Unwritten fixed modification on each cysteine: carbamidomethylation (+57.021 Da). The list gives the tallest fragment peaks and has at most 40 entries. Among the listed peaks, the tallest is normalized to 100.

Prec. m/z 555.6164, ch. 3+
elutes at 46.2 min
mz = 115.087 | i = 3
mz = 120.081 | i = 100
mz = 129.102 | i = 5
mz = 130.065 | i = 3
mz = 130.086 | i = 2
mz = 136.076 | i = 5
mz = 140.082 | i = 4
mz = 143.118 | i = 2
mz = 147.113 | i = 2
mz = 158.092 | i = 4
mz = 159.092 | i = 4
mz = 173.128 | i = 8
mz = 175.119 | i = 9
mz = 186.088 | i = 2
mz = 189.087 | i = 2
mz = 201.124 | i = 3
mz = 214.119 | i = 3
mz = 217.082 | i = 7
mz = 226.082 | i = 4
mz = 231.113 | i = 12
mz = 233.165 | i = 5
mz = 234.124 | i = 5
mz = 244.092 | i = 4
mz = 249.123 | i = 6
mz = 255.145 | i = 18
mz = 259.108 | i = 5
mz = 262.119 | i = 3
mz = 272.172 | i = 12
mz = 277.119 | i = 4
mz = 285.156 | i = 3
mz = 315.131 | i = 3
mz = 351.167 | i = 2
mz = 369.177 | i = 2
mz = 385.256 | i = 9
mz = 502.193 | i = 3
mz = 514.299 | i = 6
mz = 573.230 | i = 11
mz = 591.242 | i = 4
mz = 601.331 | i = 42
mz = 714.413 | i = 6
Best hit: EFENAVNFISEIPR 0.99
Modifications: none
Calculated mass: 1663.8206 Da
Bonds covered: 8 of 13
Neutral mass: 1663.827 Da
Order not shown by the fragments: E1-F2, E3-A5, V6-F8
Matched peaks:
immonium F: 120.081
y1-NH3: 158.092
int(IS-CO): 173.128
y1: 175.119
int(NA): 186.088
int(SE-CO): 189.087
int(IS): 201.124
int(VN): 214.119
int(SE): 217.082
int(EN-H2O): 226.082
int(NF-CO): 234.124
int(EN): 244.092
a2: 249.123
y2-NH3: 255.145
b2-H2O: 259.108
int(NF): 262.119
y2: 272.172
b2: 277.119
int(NAV): 285.156
int(ENA): 315.131
y3: 385.256
b4-H2O: 502.193
y4: 514.299
b5-H2O: 573.230
b5: 591.242
y5: 601.331
y6: 714.413

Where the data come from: Recorded for this sample: organism: Vibrio anguillarum. Protease: trypsin. Tandem mass spectra were obtained on Q Exactive by means of HCD fragmentation.